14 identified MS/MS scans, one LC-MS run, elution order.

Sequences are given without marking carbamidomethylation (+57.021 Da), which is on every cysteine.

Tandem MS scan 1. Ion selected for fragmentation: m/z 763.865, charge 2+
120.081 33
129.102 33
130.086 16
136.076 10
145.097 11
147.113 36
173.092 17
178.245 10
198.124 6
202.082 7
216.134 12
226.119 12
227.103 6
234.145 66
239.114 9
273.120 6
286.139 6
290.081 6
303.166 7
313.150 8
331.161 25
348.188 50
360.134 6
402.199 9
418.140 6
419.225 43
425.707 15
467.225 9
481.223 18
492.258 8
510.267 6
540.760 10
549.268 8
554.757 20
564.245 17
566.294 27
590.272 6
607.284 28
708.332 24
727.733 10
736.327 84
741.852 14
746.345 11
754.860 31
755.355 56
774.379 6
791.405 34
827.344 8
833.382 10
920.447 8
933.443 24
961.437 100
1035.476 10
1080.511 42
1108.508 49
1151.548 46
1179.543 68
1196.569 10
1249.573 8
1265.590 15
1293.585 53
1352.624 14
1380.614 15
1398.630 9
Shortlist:
1. TAYRDEPQFANSK (high)
Bond coverage: 10 of 12
Matched peaks: 147.113 y1 +K, 234.145 y2 +S, 348.188 y3 +N, 419.225 y4 +A, 566.294 y5 +F, 791.405 y7 +PQ, 920.447 y8 +E, 1035.476 y9 +D, 173.092 b2 +TA, 492.258 b4 +YR, 607.284 b5 +D, 736.327 b6 +E, 833.382 b7 +P, 961.437 b8 +Q, 481.223 b8^2+, 1108.508 b9 +F, 554.757 b9^2+, 1179.543 b10 +A, 590.272 b10^2+, 1293.585 b11 +N, 1380.614 b12 +S, 129.102 y1-H2O, 130.086 y1-NH3, 216.134 y2-H2O, 331.161 y3-NH3, 402.199 y4-NH3, 549.268 y5-NH3, 774.379 y7-NH3, 145.097 a2, 708.332 a6, 933.443 a8, 1080.511 a9, 1151.548 a10, 1265.590 a11, 1352.624 a12, 754.860 precursor-H2O^2+, 755.355 precursor-NH3^2+, 198.124 PQ-CO internal, 202.082 NS internal, 226.119 PQ internal, 227.103 EP internal, 273.120 ANS internal, 564.245 YRDE internal, 120.081 immonium F, 136.076 immonium Y

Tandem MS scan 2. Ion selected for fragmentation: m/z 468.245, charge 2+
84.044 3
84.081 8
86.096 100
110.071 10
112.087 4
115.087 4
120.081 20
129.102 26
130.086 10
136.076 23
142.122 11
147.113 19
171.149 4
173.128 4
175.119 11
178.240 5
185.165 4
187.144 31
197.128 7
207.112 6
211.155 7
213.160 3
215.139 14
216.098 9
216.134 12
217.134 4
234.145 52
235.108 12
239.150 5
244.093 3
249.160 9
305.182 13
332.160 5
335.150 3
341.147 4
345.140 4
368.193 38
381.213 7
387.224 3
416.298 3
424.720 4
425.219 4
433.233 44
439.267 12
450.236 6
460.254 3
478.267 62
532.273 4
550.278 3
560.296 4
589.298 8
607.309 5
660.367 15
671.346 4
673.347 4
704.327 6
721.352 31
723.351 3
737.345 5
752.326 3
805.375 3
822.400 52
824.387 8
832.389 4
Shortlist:
1. ITNEPFSK (high)
Bond coverage: 7 of 7
Matched peaks: 147.113 y1 +K, 234.145 y2 +S, 381.213 y3 +F, 478.267 y4 +P, 607.309 y5 +E, 721.352 y6 +N, 822.400 y7 +T, 215.139 b2 +IT, 129.102 y1-H2O, 130.086 y1-NH3, 216.134 y2-H2O, 460.254 y4-H2O, 589.298 y5-H2O, 704.327 y6-NH3, 805.375 y7-NH3, 197.128 b2-H2O, 187.144 a2, 207.112 FS-CO internal, 216.098 TN internal, 235.108 FS internal, 244.093 NE internal, 332.160 PFS internal, 341.147 NEP internal, 345.140 TNE internal, 84.044 immonium E-H2O, 84.081 immonium K-NH3, 86.096 immonium L/I, 120.081 immonium F

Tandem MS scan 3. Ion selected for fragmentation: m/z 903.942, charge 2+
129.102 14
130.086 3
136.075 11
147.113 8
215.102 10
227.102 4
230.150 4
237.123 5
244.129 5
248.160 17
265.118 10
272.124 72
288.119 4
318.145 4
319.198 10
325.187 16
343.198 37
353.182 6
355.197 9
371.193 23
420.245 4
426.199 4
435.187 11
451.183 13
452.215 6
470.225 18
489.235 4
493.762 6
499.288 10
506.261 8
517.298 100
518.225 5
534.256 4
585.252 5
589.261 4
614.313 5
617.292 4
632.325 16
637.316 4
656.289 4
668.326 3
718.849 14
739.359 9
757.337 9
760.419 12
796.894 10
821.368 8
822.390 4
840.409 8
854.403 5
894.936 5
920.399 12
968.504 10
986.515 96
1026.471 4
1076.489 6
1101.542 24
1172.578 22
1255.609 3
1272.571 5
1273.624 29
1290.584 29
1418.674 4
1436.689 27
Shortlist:
1. VDGVYTADPEKDPTATK (high)
Bond coverage: 15 of 16
Protein match: Uridylate kinase (pyrH, A0A2D3LJI7)
Matched peaks: 147.113 y1 +K, 248.160 y2 +T, 319.198 y3 +A, 420.245 y4 +T, 517.298 y5 +P, 632.325 y6 +D, 760.419 y7 +K, 986.515 y9 +PE, 493.762 y9^2+, 1101.542 y10 +D, 1172.578 y11 +A, 1273.624 y12 +T, 637.316 y12^2+, 1436.689 y13 +Y, 718.849 y13^2+, 796.894 y15^2+ +GV, 854.403 y16^2+ +D, 215.102 b2 +VD, 272.124 b3 +G, 371.193 b4 +V, 534.256 b5 +Y, 821.368 b8 +TAD, 1290.584 b12, 129.102 y1-H2O, 130.086 y1-NH3, 230.150 y2-H2O, 499.288 y5-H2O, 614.313 y6-H2O, 968.504 y9-H2O, 1255.609 y12-H2O, 1418.674 y13-H2O, 353.182 b4-H2O, 617.292 b6-H2O, 1272.571 b12-H2O, 244.129 a3, 343.198 a4, 506.261 a5, 894.936 precursor-H2O^2+, 227.102 PE internal, 237.123 YT-CO internal, 265.118 YT internal, 288.119 TAD internal, 355.197 PEK internal, 435.187 DGVY internal, 451.183 YTAD internal, 470.225 DPEK internal, 668.326 PEKDPT internal, 136.075 immonium Y

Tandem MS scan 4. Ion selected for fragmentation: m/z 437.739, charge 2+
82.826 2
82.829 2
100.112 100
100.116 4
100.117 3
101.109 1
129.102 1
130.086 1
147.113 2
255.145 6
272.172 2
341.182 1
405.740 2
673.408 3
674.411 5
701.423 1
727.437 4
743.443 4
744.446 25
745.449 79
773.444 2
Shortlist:
1. M[Oxidation]PQLIEK (fairly high)
Bond coverage: 2 of 6
Protein match: Riboflavin biosynthesis protein RibBA (ribBA, A0A2A6EET6)
Matched peaks: 147.113 y1 +K, 727.437 y6, 129.102 y1-H2O, 130.086 y1-NH3, 405.740 precursor-CH4SO^2+, 101.109 immonium K

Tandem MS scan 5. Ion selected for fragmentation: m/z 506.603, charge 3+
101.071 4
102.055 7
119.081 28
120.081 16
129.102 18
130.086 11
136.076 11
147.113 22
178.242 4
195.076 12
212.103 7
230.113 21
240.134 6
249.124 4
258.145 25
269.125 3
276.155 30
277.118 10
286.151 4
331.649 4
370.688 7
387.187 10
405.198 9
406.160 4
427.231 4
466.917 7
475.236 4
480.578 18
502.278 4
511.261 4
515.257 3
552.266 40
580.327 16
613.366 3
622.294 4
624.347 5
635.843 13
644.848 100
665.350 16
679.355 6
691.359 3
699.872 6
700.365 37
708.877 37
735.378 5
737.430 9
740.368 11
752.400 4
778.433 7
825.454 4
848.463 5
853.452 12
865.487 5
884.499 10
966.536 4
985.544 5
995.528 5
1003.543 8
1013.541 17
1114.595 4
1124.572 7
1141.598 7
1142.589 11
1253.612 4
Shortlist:
1. TQERPQLIFEEK (high)
Bond coverage: 10 of 11
Matched peaks: 147.113 y1 +K, 276.155 y2 +E, 405.198 y3 +E, 552.266 y4 +F, 665.350 y5 +I, 778.433 y6 +L, 1003.543 y8 +PQ, 502.278 y8^2+, 580.327 y9^2+ +R, 644.848 y10^2+ +E, 708.877 y11^2+ +Q, 230.113 b2 +TQ, 515.257 b4 +ER, 740.368 b6 +PQ, 370.688 b6^2+, 853.452 b7 +L, 427.231 b7^2+, 966.536 b8 +I, 129.102 y1-H2O, 130.086 y1-NH3, 258.145 y2-H2O, 387.187 y3-H2O, 985.544 y8-H2O, 635.843 y10-H2O^2+, 699.872 y11-H2O^2+, 700.365 y11-NH3^2+, 212.103 b2-H2O, 249.124 b4-H2O^2+, 825.454 a7, 277.118 FE internal, 286.151 ER internal, 406.160 FEE internal, 511.261 QERP internal, 101.071 immonium Q, 102.055 immonium E, 120.081 immonium F

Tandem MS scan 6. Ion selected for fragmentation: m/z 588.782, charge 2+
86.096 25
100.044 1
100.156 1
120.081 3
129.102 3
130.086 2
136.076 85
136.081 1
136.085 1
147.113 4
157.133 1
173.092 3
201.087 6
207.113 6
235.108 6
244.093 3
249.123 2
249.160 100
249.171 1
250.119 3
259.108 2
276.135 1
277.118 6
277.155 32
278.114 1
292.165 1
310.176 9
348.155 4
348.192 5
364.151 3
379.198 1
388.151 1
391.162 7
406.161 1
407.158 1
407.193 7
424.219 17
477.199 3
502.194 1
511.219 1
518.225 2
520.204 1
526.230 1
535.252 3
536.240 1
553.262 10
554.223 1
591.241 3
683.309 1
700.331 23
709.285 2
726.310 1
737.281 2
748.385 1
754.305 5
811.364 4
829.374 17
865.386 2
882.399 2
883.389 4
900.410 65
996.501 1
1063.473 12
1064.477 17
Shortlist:
1. LYAEFENYK (high)
Bond coverage: 8 of 8
Protein match: Protein GrpE (grpE, A0A2D3NEK7)
Matched peaks: 147.113 y1 +K, 310.176 y2 +Y, 424.219 y3 +N, 553.262 y4 +E, 700.331 y5 +F, 829.374 y6 +E, 900.410 y7 +A, 1063.473 y8 +Y, 277.155 b2 +LY, 348.192 b3 +A, 129.102 y1-H2O, 130.086 y1-NH3, 292.165 y2-H2O, 407.193 y3-NH3, 535.252 y4-H2O, 536.240 y4-NH3, 683.309 y5-NH3, 811.364 y6-H2O, 882.399 y7-H2O, 883.389 y7-NH3, 249.160 a2, 173.092 AE-CO internal, 201.087 AE internal, 207.113 YA-CO internal, 235.108 YA internal, 244.093 EN internal, 249.123 EF-CO internal, 250.119 NY-CO internal, 259.108 EF-H2O internal, 277.118 EF internal, 278.114 NY internal, 348.155 AEF internal, 364.151 YAE internal, 388.151 EFE-H2O internal, 391.162 FEN internal, 406.161 EFE internal, 407.158 ENY internal, 477.199 AEFE internal, 511.219 YAEF internal, 520.204 EFEN internal, 554.223 FENY internal, 86.096 immonium L/I, 120.081 immonium F, 136.076 immonium Y

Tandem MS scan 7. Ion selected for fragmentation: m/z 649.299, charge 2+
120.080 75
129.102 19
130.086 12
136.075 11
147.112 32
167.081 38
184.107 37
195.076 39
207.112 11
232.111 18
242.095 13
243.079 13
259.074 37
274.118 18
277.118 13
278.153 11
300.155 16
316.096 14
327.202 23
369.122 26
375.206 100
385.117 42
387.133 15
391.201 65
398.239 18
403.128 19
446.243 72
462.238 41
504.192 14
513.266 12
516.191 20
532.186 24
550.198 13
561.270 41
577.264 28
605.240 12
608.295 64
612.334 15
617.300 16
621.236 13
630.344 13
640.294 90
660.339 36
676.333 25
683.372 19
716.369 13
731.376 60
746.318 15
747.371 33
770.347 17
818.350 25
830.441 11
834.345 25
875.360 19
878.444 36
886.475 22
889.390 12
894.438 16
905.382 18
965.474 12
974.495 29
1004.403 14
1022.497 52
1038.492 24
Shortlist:
1. QM[Oxidation]GSFAVDAPMK (high)
Bond coverage: 10 of 11
Protein match: Pyridoxal 5'-phosphate synthase subunit PdxT (pdxT, A0A0S3UJW0)
Matched peaks: 147.112 y1 +K, 278.153 y2 +M, 375.206 y3 +P, 446.243 y4 +A, 561.270 y5 +D, 660.339 y6 +V, 731.376 y7 +A, 878.444 y8 +F, 965.474 y9 +S, 1022.497 y10 +G, 129.102 y1-H2O, 130.086 y1-NH3, 259.074 b2-NH3, 316.096 b3-NH3, 403.128 b4-NH3, 550.198 b5-NH3, 621.236 b6-NH3, 834.345 b8-H2O, 905.382 b9-H2O, 640.294 precursor-H2O^2+, 120.080 immonium F
Looks chimeric with: GELIGLVGNNGAGK (2+, m/z 649.86): 300.155 b3, 617.300 y7, 716.369 y8, 886.475 y10

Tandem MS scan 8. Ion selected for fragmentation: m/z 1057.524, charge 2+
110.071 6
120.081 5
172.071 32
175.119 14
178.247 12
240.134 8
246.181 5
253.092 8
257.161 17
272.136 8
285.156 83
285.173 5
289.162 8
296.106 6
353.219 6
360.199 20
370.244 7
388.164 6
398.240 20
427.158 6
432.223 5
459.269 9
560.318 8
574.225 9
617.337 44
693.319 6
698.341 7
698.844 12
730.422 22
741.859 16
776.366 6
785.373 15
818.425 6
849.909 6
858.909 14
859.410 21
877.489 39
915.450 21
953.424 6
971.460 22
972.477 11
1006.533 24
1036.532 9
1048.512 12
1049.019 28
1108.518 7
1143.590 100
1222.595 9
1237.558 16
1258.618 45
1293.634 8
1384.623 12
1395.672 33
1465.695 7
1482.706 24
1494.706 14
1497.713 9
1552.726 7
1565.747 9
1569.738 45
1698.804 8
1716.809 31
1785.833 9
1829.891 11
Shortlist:
1. GNILFSSHDHEFIGTVANR (high)
Bond coverage: 17 of 18
Matched peaks: 175.119 y1 +R, 289.162 y2 +N, 360.199 y3 +A, 459.269 y4 +V, 560.318 y5 +T, 617.337 y6 +G, 730.422 y7 +I, 877.489 y8 +F, 1006.533 y9 +E, 1143.590 y10 +H, 1258.618 y11 +D, 1395.672 y12 +H, 698.341 y12^2+, 1482.706 y13 +S, 741.859 y13^2+, 1569.738 y14 +S, 785.373 y14^2+, 1716.809 y15 +F, 858.909 y15^2+, 1829.891 y16 +L, 915.450 y16^2+, 172.071 b2 +GN, 285.156 b3 +I, 398.240 b4 +L, 971.460 b9, 1108.518 b10 +H, 1237.558 b11 +E, 1384.623 b12 +F, 1497.713 b13 +I, 272.136 y2-NH3, 1552.726 y14-NH3, 776.366 y14-H2O^2+, 1698.804 y15-H2O, 849.909 y15-H2O^2+, 257.161 a3, 370.244 a4, 1048.512 precursor-H2O^2+, 1049.019 precursor-NH3^2+, 253.092 HD internal, 427.158 SSHD internal, 110.071 immonium H, 120.081 immonium F, 698.844 y12^2+ 13C, 859.410 y15^2+ 13C

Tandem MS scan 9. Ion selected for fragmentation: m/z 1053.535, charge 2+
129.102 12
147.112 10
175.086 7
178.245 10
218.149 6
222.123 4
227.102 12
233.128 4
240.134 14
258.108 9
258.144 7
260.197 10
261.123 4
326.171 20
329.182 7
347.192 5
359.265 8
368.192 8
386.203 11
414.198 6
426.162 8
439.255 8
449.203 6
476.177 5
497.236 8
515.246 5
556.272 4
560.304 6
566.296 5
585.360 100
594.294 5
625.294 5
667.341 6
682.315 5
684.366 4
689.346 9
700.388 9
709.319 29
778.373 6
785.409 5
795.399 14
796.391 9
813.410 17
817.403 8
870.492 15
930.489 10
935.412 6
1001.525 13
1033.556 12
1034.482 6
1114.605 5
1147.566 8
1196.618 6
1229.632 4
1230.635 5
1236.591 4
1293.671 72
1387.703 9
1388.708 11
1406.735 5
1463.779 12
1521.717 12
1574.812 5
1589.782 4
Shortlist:
1. EKQEQGLPYYGLDPEVLK (fairly high)
Bond coverage: 13 of 17
Matched peaks: 147.112 y1 +K, 260.197 y2 +L, 359.265 y3 +V, 585.360 y5 +PE, 700.388 y6 +D, 870.492 y8 +GL, 1033.556 y9 +Y, 1196.618 y10 +Y, 1293.671 y11 +P, 1463.779 y13 +GL, 258.144 b2 +EK, 386.203 b3 +Q, 515.246 b4 +E, 813.410 b7 +QGL, 1236.591 b10 +PYY, 1521.717 b13 +GLD, 129.102 y1-H2O, 1574.812 y14-NH3, 240.134 b2-H2O, 368.192 b3-H2O, 497.236 b4-H2O, 625.294 b5-H2O, 682.315 b6-H2O, 795.399 b7-H2O, 785.409 a7, 227.102 PE internal, 233.128 PY-CO internal, 258.108 QE internal, 261.123 PY internal, 326.171 LDP internal, 439.255 PEVL internal, 449.203 YGLD internal, 594.294 PYYGL internal, 709.319 PYYGLD internal

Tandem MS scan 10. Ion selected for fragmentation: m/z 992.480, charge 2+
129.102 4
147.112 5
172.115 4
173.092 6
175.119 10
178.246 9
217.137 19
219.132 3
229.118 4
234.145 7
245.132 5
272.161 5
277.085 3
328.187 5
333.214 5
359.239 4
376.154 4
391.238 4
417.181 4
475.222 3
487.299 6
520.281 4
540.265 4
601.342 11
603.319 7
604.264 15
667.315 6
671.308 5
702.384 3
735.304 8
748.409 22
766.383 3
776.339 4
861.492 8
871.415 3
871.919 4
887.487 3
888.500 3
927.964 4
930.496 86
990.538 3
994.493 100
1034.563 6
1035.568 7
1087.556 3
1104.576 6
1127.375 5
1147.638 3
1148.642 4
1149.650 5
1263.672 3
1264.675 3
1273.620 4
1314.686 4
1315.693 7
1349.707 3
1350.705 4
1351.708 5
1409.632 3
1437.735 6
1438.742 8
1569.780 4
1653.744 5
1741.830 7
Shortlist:
1. MIGDMSSDIFSRPVDVSK (fairly high)
Bond coverage: 9 of 17
Protein match: Phosphoserine aminotransferase (serC, A0A2D3L5L3)
Matched peaks: 147.112 y1 +K, 234.145 y2 +S, 333.214 y3 +V, 887.487 y8, 1034.563 y9 +F, 1147.638 y10 +I, 1349.707 y12 +SD, 245.132 b2 +MI, 417.181 b4 +GD, 129.102 y1-H2O, 217.137 a2, 1035.568 y9 13C, 1148.642 y10 13C, 1149.650 y10 13C2, 1350.705 y12 13C, 1351.708 y12 13C2

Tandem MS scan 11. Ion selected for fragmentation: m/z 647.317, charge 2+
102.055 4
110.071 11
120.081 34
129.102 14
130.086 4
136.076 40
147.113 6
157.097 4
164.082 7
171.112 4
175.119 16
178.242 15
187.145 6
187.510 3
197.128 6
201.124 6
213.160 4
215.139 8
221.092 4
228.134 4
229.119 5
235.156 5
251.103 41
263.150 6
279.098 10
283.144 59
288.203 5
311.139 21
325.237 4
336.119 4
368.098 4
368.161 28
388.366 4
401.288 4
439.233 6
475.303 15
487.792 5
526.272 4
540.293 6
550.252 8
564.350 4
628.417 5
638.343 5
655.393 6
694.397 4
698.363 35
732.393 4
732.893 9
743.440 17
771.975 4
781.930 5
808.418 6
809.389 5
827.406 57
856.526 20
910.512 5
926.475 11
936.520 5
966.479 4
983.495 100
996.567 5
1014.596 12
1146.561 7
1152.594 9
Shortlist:
1. FYGVEGTAFFR (high)
Bond coverage: 7 of 10
Matched peaks: 175.119 y1 +R, 540.293 y4 +AFF, 698.363 y6 +GT, 827.406 y7 +E, 926.475 y8 +V, 983.495 y9 +G, 1146.561 y10 +Y, 311.139 b2 +FY, 368.161 b3 +G, 809.389 y7-H2O, 283.144 a2, 129.102 GV-CO internal, 157.097 GV internal, 201.124 VE-CO internal, 221.092 YG internal, 229.119 VE internal, 102.055 immonium E, 120.081 immonium F, 136.076 immonium Y

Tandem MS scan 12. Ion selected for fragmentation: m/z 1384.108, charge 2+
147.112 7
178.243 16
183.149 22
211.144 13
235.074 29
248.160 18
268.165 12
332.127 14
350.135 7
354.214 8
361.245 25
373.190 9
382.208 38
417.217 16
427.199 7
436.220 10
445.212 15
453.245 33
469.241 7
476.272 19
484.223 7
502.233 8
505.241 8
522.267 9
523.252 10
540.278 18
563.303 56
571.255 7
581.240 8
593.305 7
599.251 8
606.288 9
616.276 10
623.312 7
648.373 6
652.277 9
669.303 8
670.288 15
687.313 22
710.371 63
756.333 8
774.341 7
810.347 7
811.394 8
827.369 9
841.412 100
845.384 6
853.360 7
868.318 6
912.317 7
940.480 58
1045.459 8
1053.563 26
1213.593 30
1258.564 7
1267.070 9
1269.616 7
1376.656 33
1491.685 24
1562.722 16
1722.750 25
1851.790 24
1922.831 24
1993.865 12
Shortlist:
1. M[Oxidation]SPLGNASAAECADYCIVMFSDLTK (high)
Bond coverage: 23 of 24
Matched peaks: 147.112 y1 +K, 248.160 y2 +T, 361.245 y3 +L, 476.272 y4 +D, 563.303 y5 +S, 710.371 y6 +F, 841.412 y7 +M, 940.480 y8 +V, 1053.563 y9 +I, 1213.593 y10 +C, 1376.656 y11 +Y, 1491.685 y12 +D, 1562.722 y13 +A, 1722.750 y14 +C, 1851.790 y15 +E, 1922.831 y16 +A, 1993.865 y17 +A, 1267.070 y23^2+, 235.074 b2 +M[Oxidation]S, 332.127 b3 +P, 445.212 b4 +L, 502.233 b5 +G, 616.276 b6 +N, 687.313 b7 +A, 774.341 b8 +S, 845.384 b9 +A, 1045.459 b11 +AE, 853.360 y14-NH3^2+, 1258.564 y23-NH3^2+, 427.199 b4-H2O, 484.223 b5-H2O, 599.251 b6-NH3, 623.312 b7-CH4SO, 669.303 b7-H2O, 670.288 b7-NH3, 756.333 b8-H2O, 827.369 b9-H2O, 417.217 a4, 183.149 PL-CO internal, 211.144 PL internal, 268.165 PLG internal, 350.135 ADY internal, 373.190 CIV internal, 382.208 PLGN internal, 453.245 PLGNA internal, 540.278 PLGNAS internal

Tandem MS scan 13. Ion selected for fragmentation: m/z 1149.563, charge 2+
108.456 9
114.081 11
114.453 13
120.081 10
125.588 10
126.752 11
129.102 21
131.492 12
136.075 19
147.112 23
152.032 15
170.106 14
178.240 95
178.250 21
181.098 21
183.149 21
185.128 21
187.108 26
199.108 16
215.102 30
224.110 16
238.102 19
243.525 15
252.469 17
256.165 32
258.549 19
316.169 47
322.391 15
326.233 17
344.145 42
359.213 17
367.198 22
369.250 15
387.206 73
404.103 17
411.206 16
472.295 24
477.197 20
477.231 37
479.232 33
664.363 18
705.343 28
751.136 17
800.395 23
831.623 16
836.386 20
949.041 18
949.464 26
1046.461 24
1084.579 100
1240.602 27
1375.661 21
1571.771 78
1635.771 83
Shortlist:
1. MALALYPVSM[Oxidation]QQIMDIADSGK (fairly high)
Bond coverage: 8 of 20
Matched peaks: 147.112 y1 +K, 477.231 y5, 705.343 y7 +DI, 836.386 y8 +M, 949.464 y9 +I, 1635.771 y15, 316.169 b3 +MAL, 387.206 b4 +A, 129.102 y1-H2O, 187.108 y2-NH3, 1375.661 y13-CH4SO, 1571.771 y15-CH4SO, 359.213 a4, 256.165 ALA internal, 369.250 ALAL internal, 136.075 immonium Y

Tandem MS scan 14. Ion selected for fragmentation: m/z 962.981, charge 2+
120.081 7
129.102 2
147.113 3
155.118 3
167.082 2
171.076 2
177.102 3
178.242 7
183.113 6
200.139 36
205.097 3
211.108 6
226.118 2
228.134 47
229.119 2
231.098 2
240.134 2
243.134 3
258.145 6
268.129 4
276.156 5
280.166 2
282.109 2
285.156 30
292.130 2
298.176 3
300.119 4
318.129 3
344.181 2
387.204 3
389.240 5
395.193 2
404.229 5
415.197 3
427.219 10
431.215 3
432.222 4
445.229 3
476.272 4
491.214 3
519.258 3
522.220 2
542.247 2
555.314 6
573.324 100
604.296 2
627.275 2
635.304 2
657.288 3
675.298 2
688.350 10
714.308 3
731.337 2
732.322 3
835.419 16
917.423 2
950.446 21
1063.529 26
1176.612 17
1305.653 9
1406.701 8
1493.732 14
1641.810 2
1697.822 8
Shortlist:
1. NLGFSTEILDFDPSLEK (high)
Bond coverage: 15 of 16
Protein match: CRISPR-associated endonuclease Cas9 (cas9, A0A2G8IAT9)
Matched peaks: 147.113 y1 +K, 276.156 y2 +E, 389.240 y3 +L, 476.272 y4 +S, 573.324 y5 +P, 688.350 y6 +D, 835.419 y7 +F, 950.446 y8 +D, 1063.529 y9 +L, 1176.612 y10 +I, 1305.653 y11 +E, 1406.701 y12 +T, 1493.732 y13 +S, 1697.822 y15 +GF, 228.134 b2 +NL, 285.156 b3 +G, 432.222 b4 +F, 519.258 b5 +S, 129.102 y1-H2O, 258.145 y2-H2O, 555.314 y5-H2O, 211.108 b2-NH3, 268.129 b3-NH3, 415.197 b4-NH3, 731.337 b7-H2O, 732.322 b7-NH3, 200.139 a2, 404.229 a4, 177.102 GF-CO internal, 205.097 GF internal, 229.119 LD internal, 231.098 TE internal, 243.134 EI internal, 280.166 PSL-H2O internal, 282.109 DPS-H2O internal, 292.130 GFS internal, 298.176 PSL internal, 300.119 DPS internal, 318.129 STE internal, 344.181 TEI internal, 427.219 PSLE internal, 431.215 STEI internal, 491.214 LDFD internal, 120.081 immonium F

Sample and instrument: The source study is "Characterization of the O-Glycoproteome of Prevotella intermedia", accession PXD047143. organism=Prevotella intermedia ATCC 25611 = DSM 20706. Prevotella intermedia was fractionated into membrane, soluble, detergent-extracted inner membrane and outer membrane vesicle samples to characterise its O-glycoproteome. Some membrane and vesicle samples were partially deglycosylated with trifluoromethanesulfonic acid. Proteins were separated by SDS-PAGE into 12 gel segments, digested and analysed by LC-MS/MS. Sample details: strain: ATCC 25611. Cleaved with trypsin. The mass spectrometer used was Orbitrap Fusion Lumos, with HCD as the fragmentation method.